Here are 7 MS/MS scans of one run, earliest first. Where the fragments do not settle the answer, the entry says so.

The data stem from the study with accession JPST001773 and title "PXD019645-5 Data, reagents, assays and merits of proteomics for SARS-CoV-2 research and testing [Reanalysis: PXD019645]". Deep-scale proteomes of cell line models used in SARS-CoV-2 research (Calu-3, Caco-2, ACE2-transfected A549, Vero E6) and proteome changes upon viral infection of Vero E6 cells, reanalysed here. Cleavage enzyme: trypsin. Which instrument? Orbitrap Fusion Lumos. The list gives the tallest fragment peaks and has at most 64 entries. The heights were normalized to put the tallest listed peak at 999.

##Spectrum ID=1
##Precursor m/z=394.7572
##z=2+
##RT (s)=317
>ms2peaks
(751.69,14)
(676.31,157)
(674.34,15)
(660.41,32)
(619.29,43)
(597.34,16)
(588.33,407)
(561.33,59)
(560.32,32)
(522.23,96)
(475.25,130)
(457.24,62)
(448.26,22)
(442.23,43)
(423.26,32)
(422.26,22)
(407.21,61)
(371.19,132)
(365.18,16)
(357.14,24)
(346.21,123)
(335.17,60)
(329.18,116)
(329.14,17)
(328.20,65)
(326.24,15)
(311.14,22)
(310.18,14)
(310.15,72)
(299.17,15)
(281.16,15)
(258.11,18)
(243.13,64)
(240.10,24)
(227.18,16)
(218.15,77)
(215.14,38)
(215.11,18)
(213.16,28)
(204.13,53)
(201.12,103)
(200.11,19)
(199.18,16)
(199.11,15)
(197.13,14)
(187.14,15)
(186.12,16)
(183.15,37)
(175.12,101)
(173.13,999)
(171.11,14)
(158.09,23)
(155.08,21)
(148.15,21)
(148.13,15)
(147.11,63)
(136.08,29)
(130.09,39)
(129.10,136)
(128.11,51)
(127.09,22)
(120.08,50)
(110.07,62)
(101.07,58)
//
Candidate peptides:
1. KVLLMGK - 90%
Elemental formula: C36H69N9O8S
Monoisotopic mass: 787.4990 Da
Stretches of unproven order: V2-L3
Peaks accounted for:
- 147.11: y1
- 204.13: y2
- 335.17: y3
- 448.26: y4
- 660.41: y6
- 129.10: y1-H2O
- 130.09: y1-NH3
- 186.12: y2-H2O

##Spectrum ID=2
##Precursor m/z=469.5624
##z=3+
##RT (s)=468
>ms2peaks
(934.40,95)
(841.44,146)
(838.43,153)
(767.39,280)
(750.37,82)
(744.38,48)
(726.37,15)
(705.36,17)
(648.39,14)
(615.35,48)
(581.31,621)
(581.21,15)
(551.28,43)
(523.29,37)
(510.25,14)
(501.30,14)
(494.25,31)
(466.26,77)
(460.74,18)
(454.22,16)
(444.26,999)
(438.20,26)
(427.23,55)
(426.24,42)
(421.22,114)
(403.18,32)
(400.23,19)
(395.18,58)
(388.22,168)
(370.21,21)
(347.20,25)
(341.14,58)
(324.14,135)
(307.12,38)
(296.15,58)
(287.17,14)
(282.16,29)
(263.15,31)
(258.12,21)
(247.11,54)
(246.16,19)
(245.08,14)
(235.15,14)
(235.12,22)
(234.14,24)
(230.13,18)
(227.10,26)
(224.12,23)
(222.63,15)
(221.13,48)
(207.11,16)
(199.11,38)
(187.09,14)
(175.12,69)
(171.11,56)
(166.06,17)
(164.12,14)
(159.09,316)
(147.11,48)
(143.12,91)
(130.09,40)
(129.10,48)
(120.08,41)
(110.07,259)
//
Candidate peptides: no confident match

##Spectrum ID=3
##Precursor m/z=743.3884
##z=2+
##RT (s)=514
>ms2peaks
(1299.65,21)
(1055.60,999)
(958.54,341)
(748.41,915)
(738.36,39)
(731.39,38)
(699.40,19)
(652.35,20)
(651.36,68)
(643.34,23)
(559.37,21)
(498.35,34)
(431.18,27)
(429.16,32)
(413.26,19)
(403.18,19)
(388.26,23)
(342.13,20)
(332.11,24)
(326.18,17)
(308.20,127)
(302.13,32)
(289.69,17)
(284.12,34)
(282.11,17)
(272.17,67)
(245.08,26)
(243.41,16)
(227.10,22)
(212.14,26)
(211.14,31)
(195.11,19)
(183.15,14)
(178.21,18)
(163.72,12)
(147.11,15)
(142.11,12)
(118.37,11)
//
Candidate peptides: no reliable match

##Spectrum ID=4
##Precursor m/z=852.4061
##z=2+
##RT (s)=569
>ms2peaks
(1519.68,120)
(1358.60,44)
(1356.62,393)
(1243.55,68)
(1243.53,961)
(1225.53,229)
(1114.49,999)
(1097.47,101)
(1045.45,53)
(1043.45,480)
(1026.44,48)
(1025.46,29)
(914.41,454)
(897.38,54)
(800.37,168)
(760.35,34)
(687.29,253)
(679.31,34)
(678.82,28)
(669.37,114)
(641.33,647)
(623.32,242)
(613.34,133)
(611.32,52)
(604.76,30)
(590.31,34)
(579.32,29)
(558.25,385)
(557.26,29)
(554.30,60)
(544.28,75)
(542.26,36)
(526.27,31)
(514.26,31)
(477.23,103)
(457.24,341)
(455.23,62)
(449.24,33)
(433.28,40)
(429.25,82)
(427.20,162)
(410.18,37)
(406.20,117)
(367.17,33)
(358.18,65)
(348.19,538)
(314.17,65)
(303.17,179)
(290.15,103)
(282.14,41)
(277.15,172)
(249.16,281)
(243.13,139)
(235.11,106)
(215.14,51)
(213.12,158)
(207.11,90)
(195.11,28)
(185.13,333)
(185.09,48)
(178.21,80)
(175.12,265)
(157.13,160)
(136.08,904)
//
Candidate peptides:
1. IAYLEAENLEMHDR - 99%
Elemental formula: C73H114N20O25S
Monoisotopic mass: 1702.7985 Da
Stretches of unproven order: I1-A2
Peaks accounted for:
- 175.12: y1
- 290.15: y2
- 427.20: y3
- 558.25: y4
- 687.29: y5
- 800.37: y6
- 914.41: y7
- 1043.45: y8
- 1114.49: y9
- 1243.53: y10
- 1356.62: y11
- 678.82: y11++
- 1519.68: y12
- 760.35: y12++
- 185.13: b2
- 348.19: b3
- 590.31: b5
- 410.18: y3-NH3
- 897.38: y7-NH3
- 1025.46: y8-H2O
- 1097.47: y9-NH3
- 1225.53: y10-H2O
- 157.13: a2
- 207.11: internal AY-CO
- 215.14: internal LE-CO
- 235.11: internal AY
- 243.13: internal LE
- 249.16: internal YL-CO
- 277.15: internal YL
- 314.17: internal LEA
- 406.20: internal YLE
- 477.23: internal AYLE
- 136.08: Imm-Y

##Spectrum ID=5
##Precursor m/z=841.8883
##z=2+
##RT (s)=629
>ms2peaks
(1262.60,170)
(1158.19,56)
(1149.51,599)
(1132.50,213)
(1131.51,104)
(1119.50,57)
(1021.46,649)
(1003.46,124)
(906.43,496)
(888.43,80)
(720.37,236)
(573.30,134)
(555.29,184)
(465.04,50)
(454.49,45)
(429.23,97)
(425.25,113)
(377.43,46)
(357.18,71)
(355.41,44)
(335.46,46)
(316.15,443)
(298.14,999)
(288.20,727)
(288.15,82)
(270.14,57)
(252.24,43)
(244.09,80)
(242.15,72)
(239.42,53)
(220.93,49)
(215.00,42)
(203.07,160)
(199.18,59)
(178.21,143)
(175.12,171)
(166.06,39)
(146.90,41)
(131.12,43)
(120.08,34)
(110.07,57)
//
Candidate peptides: no reliable match

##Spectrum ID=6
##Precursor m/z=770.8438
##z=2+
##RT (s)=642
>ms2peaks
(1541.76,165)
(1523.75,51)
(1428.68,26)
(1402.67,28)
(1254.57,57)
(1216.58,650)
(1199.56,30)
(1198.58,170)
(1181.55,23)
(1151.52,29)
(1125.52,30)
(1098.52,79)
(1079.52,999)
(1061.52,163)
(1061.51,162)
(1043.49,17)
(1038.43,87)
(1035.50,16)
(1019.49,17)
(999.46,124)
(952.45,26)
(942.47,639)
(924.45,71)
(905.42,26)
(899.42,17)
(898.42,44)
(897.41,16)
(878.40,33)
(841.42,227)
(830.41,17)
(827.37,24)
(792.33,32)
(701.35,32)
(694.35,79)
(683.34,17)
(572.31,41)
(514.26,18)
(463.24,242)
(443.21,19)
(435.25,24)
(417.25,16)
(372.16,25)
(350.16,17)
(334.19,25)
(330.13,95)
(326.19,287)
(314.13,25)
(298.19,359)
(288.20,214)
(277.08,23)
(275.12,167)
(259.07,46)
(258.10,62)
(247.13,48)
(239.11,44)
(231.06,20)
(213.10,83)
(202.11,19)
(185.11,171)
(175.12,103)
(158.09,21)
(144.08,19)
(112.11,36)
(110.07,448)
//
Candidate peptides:
1. EM[Oxidation]LIC[Carbamidomethyl]TNMEDLR - 90%
Elemental formula: C61H105N17O23S3
Monoisotopic mass: 1539.6731 Da
Stretches of unproven order: E1-M2, T6-D10
Peaks accounted for:
- 175.12: y1
- 288.20: y2
- 878.40: y7
- 1038.43: y8
- 1151.52: y9
- 277.08: b2
- 158.09: y1-NH3
- 514.26: y4-H2O
- 259.07: b2-H2O
- 372.16: b3-H2O

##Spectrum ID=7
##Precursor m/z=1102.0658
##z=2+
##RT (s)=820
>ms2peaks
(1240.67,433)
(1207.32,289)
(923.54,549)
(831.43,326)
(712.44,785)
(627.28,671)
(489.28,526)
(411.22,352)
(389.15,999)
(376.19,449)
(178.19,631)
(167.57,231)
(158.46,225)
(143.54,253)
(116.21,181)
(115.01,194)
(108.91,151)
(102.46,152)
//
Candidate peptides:
1. LDC[Carbamidomethyl]IYLNAGIM[Oxidation]PNPQLNIK - 60%
2. another sequence or form - 40%
Peaks accounted for:
- 712.44: y6
- 923.54: y8
- 1240.67: y11
- 389.15: b3